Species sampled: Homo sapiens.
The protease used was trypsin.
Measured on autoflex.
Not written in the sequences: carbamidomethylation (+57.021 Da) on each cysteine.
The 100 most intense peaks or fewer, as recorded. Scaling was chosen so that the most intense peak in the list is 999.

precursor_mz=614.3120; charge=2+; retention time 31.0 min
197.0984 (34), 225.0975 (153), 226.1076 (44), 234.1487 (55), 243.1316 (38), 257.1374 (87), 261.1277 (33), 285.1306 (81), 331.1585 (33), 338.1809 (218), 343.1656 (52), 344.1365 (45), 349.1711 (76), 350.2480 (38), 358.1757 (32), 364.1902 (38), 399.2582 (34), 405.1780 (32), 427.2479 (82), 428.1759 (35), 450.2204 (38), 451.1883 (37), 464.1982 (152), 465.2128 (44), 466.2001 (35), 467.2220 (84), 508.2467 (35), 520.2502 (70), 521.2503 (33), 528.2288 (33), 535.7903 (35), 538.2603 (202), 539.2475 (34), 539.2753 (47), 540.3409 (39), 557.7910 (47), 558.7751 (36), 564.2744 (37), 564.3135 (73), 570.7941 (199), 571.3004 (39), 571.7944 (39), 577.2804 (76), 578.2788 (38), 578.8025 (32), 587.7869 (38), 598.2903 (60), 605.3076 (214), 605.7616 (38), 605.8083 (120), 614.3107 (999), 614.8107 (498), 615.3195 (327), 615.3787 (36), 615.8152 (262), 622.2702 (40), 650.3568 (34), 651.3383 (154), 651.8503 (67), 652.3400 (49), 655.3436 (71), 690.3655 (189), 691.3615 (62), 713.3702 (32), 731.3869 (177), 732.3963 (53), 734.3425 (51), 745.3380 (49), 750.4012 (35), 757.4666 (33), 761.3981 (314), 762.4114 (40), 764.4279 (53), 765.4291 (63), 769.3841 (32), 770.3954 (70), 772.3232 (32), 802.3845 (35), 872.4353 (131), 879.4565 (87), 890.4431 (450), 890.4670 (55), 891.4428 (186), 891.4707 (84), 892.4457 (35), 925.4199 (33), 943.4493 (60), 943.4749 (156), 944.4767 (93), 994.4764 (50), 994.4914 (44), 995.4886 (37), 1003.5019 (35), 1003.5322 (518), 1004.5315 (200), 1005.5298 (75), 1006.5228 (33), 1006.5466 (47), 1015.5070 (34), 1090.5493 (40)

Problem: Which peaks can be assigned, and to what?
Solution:
ion	m/z
y3	349.1711
y4	464.1982
y5	577.2804
y6	690.3655
y7	761.3981
y8	890.4431
y9	1003.5322
y10++	570.7941
b2	225.0975
b3	338.1809
b4	467.2220
b5	538.2603
b6	651.3383
b7	764.4279
b8	879.4565
b9	994.4914
y3-H2O	331.1585
y8-H2O	872.4353
b5-H2O	520.2502
precursor-H2O++	605.3076
precursor++	614.3107
LE internal	243.1316
b5-H2O M+1	521.2503
y10++ M+1	571.3004
y5 M+1	578.2788
precursor-H2O++ M+1	605.8083
precursor++ M+1	614.8107
b6 M+1	652.3400
y8 M+1	891.4428
y8 M+2	892.4457
b9 M+1	995.4886
y9 M+1	1004.5315
y9 M+2	1005.5298

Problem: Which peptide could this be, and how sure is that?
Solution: SHLEALLDDSK - 99%

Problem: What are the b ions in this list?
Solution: b2, b3, b4, b5, b6, b7, b8 and b9.

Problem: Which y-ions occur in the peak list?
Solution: y3, y4, y5, y6, y7, y8, y9 and y10.

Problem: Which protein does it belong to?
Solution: Ubiquitin thioesterase OTUB1 (OTUB1, Q96FW1), residues 99 to 109.